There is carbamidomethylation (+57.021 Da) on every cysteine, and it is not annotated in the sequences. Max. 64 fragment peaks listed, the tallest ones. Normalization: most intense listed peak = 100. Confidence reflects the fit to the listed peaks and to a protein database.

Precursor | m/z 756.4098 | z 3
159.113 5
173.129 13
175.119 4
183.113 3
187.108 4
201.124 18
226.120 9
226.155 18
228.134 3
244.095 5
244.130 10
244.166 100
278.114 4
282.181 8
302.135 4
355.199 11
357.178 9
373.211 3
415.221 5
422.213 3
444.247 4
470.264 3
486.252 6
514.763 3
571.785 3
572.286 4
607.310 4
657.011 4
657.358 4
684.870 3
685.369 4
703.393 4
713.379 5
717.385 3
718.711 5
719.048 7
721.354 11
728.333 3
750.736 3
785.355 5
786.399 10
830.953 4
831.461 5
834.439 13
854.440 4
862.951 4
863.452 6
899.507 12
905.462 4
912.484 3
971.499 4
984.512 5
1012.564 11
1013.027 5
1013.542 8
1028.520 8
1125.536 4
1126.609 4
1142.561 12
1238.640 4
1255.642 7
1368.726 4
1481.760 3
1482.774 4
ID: LSVDKNELLLNGHLNYAEPK (very strong, 99%)
Mods: none
Formula: C101H163N27O32
Theoretical neutral mass: 2266.1957 Da
Error: +5.2 ppm
Bonds covered: 18 of 19
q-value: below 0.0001
Precursor neutral mass: 2266.208 Da
Fragment annotation: 244.166 = y_2, 373.211 = y_3, 187.108 = y_3^2, 444.247 = y_4, 607.310 = y_5, 721.354 = y_6, 834.439 = y_7, 971.499 = y_8, 486.252 = y_8^2, 1028.520 = y_9, 514.763 = y_9^2, 1142.561 = y_10, 571.785 = y_10^2, 1255.642 = y_11, 1368.726 = y_12, 684.870 = y_12^2, 862.951 = y_15^2, 984.512 = y_17^2, 718.711 = y_19^3, 201.124 = b_2, 415.221 = b_4, 657.358 = b_6, 786.399 = b_7, 1012.564 = b_9, 717.385 = b_13^2, 830.953 = b_15^2, 912.484 = b_16^2, 226.155 = y_2-H2O, 355.199 = y_3-H2O, 1125.536 = y_10-NH3, 854.440 = y_15-NH3^2, 183.113 = b_2-H2O, 282.181 = b_3-H2O, 173.129 = a_2, 750.736 = parent-NH3^3, 228.134 = internal LN, 244.095 = internal NE, 244.130 = internal DK, 278.114 = internal NY, 302.135 = internal SVD, 357.178 = internal NEL, 422.213 = internal LNGH, 470.264 = internal NELL, 572.286 = y_10^2 M+1, 685.369 = y_12^2 M+1, 719.048 = y_19^3 M+1, 831.461 = b_15^2 M+1, 863.452 = y_15^2 M+1

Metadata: Recorded for this sample: material: dried whole insect powder. The digestion used trypsin. Recorded on Q Exactive HF.